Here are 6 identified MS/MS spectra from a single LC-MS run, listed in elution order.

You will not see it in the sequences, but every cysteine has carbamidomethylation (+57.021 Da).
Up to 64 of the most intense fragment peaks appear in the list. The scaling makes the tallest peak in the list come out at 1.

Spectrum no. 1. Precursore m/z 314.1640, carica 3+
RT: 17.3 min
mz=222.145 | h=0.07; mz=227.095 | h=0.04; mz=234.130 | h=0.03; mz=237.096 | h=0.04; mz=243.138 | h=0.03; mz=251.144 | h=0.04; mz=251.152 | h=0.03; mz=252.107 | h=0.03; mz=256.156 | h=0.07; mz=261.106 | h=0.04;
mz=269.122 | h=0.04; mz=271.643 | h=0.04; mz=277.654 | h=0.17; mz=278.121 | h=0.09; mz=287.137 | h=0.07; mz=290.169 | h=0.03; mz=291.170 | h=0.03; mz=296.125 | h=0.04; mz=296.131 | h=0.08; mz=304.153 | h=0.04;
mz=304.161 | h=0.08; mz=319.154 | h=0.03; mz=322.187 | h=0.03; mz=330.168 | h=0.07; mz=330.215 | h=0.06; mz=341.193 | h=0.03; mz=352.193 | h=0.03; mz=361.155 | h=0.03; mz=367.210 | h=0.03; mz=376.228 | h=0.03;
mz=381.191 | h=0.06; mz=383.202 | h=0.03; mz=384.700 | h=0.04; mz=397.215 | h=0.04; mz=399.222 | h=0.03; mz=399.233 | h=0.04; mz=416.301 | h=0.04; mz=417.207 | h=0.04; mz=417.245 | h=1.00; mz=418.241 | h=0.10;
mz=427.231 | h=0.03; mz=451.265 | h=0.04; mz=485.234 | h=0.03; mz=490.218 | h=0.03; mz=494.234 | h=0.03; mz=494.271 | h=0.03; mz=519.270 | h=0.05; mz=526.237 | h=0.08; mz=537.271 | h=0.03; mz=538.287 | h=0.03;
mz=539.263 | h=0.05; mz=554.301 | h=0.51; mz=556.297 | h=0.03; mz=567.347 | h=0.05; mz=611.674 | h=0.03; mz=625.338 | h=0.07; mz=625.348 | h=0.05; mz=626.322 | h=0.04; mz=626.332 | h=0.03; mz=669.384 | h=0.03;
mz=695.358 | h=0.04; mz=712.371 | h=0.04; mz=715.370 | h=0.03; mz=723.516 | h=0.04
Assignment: EVSAHLER
Confidence: 99%
Other possibilities: none
Molecular formula: C39H65N13O14 | Backbone bonds with an ion: 5 of 7 | From protein: HEAT repeat domain-containing protein (NEF87_004405, A0ABY6HX82) | Observed mass: 939.470 Da | Stretches of unproven order: E1-V2, E7-R8
Matched peaks:
m/z 417.25: y3+
m/z 554.30: y4+
m/z 277.65: y4++
m/z 304.16: y2+
m/z 296.13: internal SAH
m/z 287.14: y2-NH3+
m/z 625.34: y5+
m/z 712.37: y6+
m/z 397.22: y7-H2O++
m/z 399.23: y3-H2O+
m/z 537.27: y4-NH3+
m/z 322.19: internal AHL

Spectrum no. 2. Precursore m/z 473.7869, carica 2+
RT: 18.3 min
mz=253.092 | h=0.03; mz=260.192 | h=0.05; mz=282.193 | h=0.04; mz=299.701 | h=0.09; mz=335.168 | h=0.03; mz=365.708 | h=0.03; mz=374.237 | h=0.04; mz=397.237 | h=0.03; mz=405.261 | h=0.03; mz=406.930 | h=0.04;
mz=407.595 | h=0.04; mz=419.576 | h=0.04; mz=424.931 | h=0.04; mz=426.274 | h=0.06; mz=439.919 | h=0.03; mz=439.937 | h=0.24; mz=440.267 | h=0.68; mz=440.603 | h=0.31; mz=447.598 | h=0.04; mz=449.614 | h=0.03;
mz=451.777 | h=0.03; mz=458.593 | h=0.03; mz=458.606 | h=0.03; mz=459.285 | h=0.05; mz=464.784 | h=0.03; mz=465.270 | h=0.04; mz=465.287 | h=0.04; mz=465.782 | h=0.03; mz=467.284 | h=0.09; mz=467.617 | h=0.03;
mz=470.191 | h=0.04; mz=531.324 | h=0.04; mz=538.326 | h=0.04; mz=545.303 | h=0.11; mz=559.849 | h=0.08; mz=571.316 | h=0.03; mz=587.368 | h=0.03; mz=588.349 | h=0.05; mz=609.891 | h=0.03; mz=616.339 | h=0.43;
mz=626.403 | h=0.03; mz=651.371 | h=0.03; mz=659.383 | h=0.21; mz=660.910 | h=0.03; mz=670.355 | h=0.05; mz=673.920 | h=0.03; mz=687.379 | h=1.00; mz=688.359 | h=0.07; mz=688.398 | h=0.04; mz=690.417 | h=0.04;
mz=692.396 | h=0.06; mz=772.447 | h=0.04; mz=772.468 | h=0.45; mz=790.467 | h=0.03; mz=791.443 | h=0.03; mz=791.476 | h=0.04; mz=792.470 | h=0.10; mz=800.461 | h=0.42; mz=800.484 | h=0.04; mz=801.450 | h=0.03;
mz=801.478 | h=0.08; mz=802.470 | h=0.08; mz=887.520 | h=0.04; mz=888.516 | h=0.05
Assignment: RTLSSAAIK
Confidence: 90%
Other possibilities: none
Molecular formula: C40H75N13O13 | Backbone bonds with an ion: 5 of 8 | From protein: Transcription regulator TrmB N-terminal domain-containing protein (NEF87_000855, A0ABY6HMF9) | Observed mass: 945.559 Da | Stretches of unproven order: T2-S5
Matched peaks:
m/z 687.38: b7+
m/z 440.27: b4-H2O+
m/z 772.47: a8+
m/z 616.34: b6+
m/z 800.46: b8+
m/z 659.38: a7+
m/z 545.30: b5+
m/z 588.35: a6+
m/z 670.36: b7-NH3+
m/z 465.27: parent-NH3++
m/z 772.45: y8-H2O+
m/z 790.47: y8+
m/z 464.78: parent-H2O++

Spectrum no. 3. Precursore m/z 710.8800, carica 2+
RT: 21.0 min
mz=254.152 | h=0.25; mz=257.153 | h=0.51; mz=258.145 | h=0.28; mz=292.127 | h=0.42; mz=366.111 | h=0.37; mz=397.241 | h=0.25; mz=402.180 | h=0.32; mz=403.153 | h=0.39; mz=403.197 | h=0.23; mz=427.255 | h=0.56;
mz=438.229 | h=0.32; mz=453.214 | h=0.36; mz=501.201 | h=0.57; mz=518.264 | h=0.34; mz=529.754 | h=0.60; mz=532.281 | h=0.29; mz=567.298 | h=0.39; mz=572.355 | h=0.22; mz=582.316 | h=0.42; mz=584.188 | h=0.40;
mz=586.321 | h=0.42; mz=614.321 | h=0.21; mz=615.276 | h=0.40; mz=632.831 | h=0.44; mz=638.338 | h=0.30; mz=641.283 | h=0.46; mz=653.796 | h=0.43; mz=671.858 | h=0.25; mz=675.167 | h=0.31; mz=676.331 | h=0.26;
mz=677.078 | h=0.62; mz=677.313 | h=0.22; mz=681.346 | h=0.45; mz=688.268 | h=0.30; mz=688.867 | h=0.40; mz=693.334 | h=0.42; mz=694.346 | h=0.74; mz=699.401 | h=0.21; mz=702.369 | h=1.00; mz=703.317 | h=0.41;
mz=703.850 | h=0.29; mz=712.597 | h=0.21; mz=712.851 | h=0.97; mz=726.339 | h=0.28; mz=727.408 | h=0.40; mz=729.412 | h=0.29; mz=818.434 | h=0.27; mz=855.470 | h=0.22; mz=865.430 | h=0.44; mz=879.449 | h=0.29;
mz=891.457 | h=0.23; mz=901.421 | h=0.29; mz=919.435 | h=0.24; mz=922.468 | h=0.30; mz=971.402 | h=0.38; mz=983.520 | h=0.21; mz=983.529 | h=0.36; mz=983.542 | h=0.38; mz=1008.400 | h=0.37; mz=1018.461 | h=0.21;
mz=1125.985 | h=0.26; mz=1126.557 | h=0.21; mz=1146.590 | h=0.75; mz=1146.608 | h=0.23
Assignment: RQTEVIQQYQK
Confidence: 98%
Other possibilities: none
Molecular formula: C61H101N19O20 | Backbone bonds with an ion: 6 of 10 | From protein: SIR2-like domain-containing protein (NEF87_004099, A0ABY6HWB6) | Observed mass: 1419.745 Da | Stretches of unproven order: Q2-V5, Q10-K11
Matched peaks:
m/z 702.37: parent-NH3++
m/z 1146.59: b9+
m/z 694.35: y5+
m/z 632.83: y10++
m/z 727.41: b6+
m/z 983.53: b8+
m/z 438.23: y3+
m/z 258.15: y2-NH3+
m/z 677.31: y5-NH3+
m/z 855.47: b7+
m/z 614.32: b5+

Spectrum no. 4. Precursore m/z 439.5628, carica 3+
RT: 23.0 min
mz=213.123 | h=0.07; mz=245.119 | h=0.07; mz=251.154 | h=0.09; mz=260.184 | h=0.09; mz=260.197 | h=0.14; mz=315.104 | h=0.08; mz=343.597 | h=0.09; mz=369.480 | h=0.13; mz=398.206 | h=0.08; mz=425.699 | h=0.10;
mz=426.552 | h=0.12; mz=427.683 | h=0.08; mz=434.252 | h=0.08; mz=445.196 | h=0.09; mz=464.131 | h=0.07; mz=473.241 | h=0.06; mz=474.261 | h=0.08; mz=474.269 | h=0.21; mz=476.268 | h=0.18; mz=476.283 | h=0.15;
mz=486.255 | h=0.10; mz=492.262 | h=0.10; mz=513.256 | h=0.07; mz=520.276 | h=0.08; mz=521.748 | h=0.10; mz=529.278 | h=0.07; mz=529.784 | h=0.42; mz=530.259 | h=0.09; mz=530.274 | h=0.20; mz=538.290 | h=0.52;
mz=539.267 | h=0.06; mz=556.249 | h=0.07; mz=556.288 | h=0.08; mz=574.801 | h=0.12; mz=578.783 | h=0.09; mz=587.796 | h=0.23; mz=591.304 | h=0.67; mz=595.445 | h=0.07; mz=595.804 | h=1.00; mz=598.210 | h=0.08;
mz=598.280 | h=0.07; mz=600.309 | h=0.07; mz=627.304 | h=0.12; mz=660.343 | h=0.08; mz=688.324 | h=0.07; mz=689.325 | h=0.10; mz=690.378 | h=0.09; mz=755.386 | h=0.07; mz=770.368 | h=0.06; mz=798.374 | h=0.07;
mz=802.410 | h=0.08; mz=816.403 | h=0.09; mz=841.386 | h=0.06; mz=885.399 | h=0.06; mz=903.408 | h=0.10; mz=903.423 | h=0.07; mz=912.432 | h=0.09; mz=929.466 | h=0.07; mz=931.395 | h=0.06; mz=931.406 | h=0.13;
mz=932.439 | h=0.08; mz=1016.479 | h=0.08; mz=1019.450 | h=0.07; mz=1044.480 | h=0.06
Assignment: GKPDTGAVDITSR
Confidence: 90%
Other possibilities: none
Molecular formula: C54H93N17O21 | Backbone bonds with an ion: 4 of 12 | From protein: phosphoenolpyruvate mutase (NEF87_004219, A0ABY6HWM8) | Observed mass: 1315.667 Da | Stretches of unproven order: G1-D4, T5-A7, I10-R13
Matched peaks:
m/z 591.30: y5+
m/z 476.28: y4+
m/z 627.30: b7+
m/z 690.38: y6+
m/z 398.21: b4+

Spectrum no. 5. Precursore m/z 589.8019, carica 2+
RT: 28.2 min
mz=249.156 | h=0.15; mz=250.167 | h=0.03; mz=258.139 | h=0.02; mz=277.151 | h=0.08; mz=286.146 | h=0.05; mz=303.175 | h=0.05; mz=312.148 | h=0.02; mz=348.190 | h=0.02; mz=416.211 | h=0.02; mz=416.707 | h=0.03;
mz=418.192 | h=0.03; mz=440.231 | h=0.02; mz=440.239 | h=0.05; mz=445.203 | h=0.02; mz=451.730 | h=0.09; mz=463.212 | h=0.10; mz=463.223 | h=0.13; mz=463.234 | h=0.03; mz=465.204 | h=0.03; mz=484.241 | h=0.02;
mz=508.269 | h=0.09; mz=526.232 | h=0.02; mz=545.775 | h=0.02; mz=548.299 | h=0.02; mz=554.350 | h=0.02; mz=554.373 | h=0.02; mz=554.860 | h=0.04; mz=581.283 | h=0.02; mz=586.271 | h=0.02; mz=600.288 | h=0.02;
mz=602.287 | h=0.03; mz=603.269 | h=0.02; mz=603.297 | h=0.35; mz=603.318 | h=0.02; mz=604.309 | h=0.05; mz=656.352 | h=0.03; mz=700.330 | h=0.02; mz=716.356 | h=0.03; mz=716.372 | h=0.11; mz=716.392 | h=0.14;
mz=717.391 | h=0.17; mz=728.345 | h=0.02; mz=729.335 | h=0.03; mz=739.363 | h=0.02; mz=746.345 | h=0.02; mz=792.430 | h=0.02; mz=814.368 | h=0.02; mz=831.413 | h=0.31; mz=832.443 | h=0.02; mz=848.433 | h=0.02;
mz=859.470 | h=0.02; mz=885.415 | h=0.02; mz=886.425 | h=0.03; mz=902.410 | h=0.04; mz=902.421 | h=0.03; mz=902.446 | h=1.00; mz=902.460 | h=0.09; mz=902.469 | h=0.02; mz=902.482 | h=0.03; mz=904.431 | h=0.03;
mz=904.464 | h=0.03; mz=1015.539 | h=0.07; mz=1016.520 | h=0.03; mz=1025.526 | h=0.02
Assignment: YIADIYHQR
Confidence: 99%
Other possibilities: none
Molecular formula: C54H79N15O15 | Backbone bonds with an ion: 7 of 8 | From protein: Phosphoserine phosphatase (NEF87_004048, A0ABY6HWM6) | Observed mass: 1177.589 Da | Stretches of unproven order: Q8-R9
Matched peaks:
m/z 902.45: y7+
m/z 603.30: y4+
m/z 831.41: y6+
m/z 249.16: a2+
m/z 716.39: y5+
m/z 463.22: b4+
m/z 451.73: y7++
m/z 508.27: y8++
m/z 277.15: b2+
m/z 1015.54: y8+
m/z 440.24: y3+
m/z 303.18: y2+
m/z 286.15: y2-NH3+
m/z 886.43: y7-NH3+ 13C
m/z 586.27: y4-NH3+
m/z 814.37: y6-NH3+
m/z 581.28: parent-NH3++
m/z 885.42: y7-NH3+
m/z 445.20: b4-H2O+
m/z 416.21: y6++
m/z 739.36: b6+
m/z 348.19: b3+

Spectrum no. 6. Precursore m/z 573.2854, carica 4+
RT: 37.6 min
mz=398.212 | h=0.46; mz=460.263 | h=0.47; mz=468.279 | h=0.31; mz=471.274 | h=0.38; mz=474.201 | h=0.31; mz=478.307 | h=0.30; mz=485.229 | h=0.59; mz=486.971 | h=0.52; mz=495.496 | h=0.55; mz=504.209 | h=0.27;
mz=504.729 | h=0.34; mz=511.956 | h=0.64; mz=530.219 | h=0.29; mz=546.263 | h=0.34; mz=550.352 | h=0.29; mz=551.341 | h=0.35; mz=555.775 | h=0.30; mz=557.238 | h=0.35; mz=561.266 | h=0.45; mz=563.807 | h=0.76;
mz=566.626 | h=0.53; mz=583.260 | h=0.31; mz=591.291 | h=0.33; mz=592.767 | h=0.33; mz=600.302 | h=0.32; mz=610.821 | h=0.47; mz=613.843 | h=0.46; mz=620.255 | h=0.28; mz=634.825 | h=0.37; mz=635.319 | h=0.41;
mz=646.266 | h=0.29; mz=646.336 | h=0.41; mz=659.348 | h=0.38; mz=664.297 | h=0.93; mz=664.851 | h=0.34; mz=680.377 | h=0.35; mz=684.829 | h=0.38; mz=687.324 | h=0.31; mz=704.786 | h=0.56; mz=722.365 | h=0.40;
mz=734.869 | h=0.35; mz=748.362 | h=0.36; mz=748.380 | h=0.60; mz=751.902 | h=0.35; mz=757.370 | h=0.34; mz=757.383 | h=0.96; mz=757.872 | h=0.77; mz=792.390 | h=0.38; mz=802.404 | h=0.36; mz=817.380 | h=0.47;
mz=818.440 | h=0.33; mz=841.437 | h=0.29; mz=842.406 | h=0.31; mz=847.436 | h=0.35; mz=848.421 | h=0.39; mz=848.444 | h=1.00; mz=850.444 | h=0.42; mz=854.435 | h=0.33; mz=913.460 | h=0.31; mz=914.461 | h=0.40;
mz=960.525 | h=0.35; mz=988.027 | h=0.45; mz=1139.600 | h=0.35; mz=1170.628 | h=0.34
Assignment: TSEFGAAIADNGQGREHAFLAK
Confidence: 90%
Other possibilities: none
Molecular formula: C99H152N30O33 | Backbone bonds with an ion: 6 of 21 | From protein: Elongation factor 1-alpha (tuf, A0ABY6HQ50) | Observed mass: 2289.112 Da | Stretches of unproven order: T1-F4, G5-A6, D10-A18, F19-K22
Matched peaks:
m/z 757.38: y14++
m/z 664.30: b7+
m/z 748.38: y14-H2O++
m/z 566.63: y16+++
m/z 848.42: b9+
m/z 1139.60: y10-NH3+
m/z 913.46: y18++
m/z 478.31: y4+
m/z 504.21: b5-H2O+

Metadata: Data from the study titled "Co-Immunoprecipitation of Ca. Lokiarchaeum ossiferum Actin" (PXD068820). Material from Candidatus Lokiarchaeum ossiferum was analysed. The sample: material: formaldehyde-crosslinked cell lysate; treatment: anti-Lokiactin antibody pull-down; extract: immunoprecipitation, on-bead digest. Peptides were generated by digestion with trypsin. Instrument used: timsTOF HT.